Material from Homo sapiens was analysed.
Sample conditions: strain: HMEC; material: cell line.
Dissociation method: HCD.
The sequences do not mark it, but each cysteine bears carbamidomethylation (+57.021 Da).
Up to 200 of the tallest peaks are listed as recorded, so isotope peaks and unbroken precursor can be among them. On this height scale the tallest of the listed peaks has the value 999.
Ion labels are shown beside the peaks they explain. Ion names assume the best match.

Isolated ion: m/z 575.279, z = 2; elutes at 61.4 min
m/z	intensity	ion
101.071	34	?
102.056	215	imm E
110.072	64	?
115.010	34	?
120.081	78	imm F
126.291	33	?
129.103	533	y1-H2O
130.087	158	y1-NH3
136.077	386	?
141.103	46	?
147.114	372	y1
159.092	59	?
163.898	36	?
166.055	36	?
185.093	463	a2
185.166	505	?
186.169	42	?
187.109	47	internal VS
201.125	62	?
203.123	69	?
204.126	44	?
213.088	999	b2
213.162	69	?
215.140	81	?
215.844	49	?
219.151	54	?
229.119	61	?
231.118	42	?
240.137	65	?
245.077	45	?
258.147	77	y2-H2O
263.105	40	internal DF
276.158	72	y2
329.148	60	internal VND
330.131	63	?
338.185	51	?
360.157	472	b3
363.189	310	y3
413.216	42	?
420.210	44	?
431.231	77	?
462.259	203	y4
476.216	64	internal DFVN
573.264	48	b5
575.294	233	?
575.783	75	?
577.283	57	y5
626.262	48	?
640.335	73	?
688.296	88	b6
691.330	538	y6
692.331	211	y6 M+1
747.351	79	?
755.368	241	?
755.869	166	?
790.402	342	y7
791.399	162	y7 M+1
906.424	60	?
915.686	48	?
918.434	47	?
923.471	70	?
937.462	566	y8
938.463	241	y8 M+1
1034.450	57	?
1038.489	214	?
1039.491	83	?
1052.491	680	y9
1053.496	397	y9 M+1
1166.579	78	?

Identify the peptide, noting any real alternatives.
PDFVNDVSEK
Certainty: secure